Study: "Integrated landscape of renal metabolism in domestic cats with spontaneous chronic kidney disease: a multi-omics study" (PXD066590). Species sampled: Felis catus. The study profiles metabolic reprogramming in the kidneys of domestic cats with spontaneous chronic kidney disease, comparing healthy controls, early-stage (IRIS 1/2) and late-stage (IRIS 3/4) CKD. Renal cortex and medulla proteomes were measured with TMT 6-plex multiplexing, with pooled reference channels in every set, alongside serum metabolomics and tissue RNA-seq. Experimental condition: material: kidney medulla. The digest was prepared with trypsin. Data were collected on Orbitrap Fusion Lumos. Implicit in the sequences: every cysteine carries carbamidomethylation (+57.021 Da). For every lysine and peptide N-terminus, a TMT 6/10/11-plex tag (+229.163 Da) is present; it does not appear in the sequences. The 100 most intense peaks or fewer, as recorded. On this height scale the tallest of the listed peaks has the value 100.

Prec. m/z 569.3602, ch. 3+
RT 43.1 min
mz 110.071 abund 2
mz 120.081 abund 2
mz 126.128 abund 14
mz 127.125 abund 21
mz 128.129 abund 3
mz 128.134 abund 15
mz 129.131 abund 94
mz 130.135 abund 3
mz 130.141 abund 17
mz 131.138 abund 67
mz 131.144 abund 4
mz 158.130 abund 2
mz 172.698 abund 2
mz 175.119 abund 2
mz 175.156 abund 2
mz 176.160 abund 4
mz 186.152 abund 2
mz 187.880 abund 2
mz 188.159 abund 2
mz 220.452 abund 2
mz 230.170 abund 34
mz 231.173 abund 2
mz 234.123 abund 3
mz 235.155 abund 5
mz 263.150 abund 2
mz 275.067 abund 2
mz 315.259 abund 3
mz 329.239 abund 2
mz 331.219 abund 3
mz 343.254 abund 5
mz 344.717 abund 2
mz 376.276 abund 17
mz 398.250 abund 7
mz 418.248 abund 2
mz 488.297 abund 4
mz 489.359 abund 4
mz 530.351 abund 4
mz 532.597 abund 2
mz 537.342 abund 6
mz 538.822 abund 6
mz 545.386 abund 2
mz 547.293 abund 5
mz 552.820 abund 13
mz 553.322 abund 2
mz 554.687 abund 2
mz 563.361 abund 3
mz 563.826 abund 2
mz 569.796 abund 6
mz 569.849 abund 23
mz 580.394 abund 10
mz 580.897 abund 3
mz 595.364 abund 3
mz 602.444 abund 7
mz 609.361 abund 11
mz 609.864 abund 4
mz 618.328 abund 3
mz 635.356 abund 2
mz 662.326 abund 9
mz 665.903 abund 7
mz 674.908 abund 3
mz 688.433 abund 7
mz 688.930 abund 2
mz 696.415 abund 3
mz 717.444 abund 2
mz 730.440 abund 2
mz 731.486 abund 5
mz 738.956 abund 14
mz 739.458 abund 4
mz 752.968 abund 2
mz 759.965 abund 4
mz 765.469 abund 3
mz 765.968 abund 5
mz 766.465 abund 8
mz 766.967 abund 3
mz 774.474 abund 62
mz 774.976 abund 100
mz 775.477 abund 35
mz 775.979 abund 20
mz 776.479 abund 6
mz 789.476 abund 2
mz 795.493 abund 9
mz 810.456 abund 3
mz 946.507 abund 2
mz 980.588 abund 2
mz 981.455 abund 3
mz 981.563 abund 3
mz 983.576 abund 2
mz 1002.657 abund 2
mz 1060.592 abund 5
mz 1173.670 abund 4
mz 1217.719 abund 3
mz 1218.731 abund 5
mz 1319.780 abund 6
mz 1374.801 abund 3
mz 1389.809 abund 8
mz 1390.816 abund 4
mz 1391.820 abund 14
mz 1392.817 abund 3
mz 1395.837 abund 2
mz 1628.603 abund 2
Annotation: 126.128 is tag reporter, 127.125 is tag reporter, 128.129 is tag reporter, 128.134 is tag reporter, 129.131 is tag reporter, 130.135 is tag reporter, 130.141 is tag reporter, 131.138 is tag reporter, 131.144 is tag reporter, 230.170 is cleaved tag, 231.173 is cleaved tag+i, 331.219 is b1, 376.276 is y1, 418.248 is b2, 488.297 is b5²⁺, 489.359 is y2, 547.293 is b3, 552.820 is b6²⁺, 553.322 is b6²⁺+i, 563.361 is precursor-H2O³⁺, 580.394 is y6²⁺, 580.897 is y6²⁺+i, 602.444 is y3, 609.361 is b7²⁺, 609.864 is b7²⁺+i, 618.328 is b4, 665.903 is b8²⁺, 688.433 is y8²⁺, 688.930 is y8²⁺+i, 731.486 is y4, 1217.719 is b7
Top candidate: TSEAKELIK, 99%
Elemental formula: C68[13C]12H139N14[15N]3O22
Precursor mass error: -0.4 ppm
Bonds covered: 8 of 8
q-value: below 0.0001
Organism: Felis catus
Order taken from the database: none